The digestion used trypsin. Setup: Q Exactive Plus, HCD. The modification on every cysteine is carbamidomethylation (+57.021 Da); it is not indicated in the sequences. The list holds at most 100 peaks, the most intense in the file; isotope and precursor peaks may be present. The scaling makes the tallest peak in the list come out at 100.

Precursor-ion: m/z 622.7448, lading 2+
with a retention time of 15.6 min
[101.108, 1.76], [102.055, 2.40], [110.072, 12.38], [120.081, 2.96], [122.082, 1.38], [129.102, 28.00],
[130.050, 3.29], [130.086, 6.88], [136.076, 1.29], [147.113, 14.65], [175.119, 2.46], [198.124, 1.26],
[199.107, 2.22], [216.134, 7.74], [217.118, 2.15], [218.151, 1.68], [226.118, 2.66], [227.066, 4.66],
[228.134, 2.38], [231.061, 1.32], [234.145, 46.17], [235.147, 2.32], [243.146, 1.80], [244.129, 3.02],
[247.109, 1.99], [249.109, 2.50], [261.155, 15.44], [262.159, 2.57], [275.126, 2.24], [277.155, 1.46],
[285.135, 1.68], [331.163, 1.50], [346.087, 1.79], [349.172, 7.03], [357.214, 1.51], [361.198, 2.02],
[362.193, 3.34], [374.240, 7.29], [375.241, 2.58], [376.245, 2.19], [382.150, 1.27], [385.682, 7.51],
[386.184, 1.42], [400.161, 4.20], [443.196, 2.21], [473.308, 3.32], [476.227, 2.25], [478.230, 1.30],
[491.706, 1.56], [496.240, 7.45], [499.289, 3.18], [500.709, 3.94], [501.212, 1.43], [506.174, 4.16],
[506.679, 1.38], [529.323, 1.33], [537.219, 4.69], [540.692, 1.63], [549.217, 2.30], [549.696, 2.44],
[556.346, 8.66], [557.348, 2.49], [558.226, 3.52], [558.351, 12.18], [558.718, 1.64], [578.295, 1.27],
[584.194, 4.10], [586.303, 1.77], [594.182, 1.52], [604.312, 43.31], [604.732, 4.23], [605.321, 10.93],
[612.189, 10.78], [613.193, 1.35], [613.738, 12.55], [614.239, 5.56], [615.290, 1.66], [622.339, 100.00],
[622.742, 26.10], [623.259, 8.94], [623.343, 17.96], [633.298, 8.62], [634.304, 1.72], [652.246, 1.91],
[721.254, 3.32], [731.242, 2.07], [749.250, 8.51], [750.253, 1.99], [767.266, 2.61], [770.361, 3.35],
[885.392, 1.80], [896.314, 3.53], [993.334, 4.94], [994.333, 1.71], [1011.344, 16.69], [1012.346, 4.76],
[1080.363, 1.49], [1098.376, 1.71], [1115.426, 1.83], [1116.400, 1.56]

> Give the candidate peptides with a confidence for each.
1. (ac)-SDDDHHFDSK, 0.99

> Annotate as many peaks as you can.
| m/z | ion |
|---|---|
| 101.11 | immonium K |
| 102.06 | a1 |
| 110.07 | immonium H |
| 120.08 | immonium F |
| 129.10 | y1-H2O |
| 130.05 | b1 |
| 130.09 | y1-NH3 |
| 147.11 | y1 |
| 216.13 | y2-H2O |
| 217.12 | y2-NH3 |
| 227.07 | b2-H2O |
| 231.06 | int(DD) |
| 234.15 | y2 |
| 235.15 | y2 M+1 |
| 275.13 | int(HH) |
| 285.14 | int(HF) |
| 331.16 | y3-H2O |
| 346.09 | int(DDD) |
| 349.17 | y3 |
| 385.68 | y6^2 |
| 386.18 | y6^2 M+1 |
| 400.16 | int(HFD) |
| 443.20 | y7^2 |
| 478.23 | y4-H2O |
| 491.71 | y8-H2O^2 |
| 496.24 | y4 |
| 500.71 | y8^2 |
| 501.21 | y8^2 M+1 |
| 506.17 | b8^2 |
| 506.68 | b8^2 M+1 |
| 537.22 | int(DHHF) |
| 540.69 | b9-H2O^2 |
| 549.22 | y9-H2O^2 |
| 549.70 | b9^2 |
| 558.23 | y9^2 |
| 584.19 | a5 |
| 594.18 | b5-H2O |
| 612.19 | b5 |
| 613.19 | b5 M+1 |
| 613.74 | precursor-H2O^2 |
| 614.24 | precursor-H2O^2 M+1 |
| 615.29 | y5-H2O |
| 622.74 | precursor^2 |
| 633.30 | y5 |
| 634.30 | y5 M+1 |
| 721.25 | a6 |
| 731.24 | b6-H2O |
| 749.25 | b6 |
| 750.25 | b6 M+1 |
| 770.36 | y6 |
| 885.39 | y7 |
| 896.31 | b7 |
| 993.33 | b8-H2O |
| 994.33 | b8-H2O M+1 |
| 1011.34 | b8 |
| 1012.35 | b8 M+1 |
| 1080.36 | b9-H2O |
| 1098.38 | b9 |

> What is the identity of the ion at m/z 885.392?
The ion y7 accounts for m/z 885.392: the last 7 residues (DHHFDSK), charge 1+.

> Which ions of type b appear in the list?
b1, b5, b6, b7, b8 and b9.

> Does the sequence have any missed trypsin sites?
No site was missed.

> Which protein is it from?
Translation initiation factor 5A C-terminal domain-containing protein (AXG93_2402s1310, A0A176VUV1), residues 174 to 183 (other genes whose proteins hold it: 1).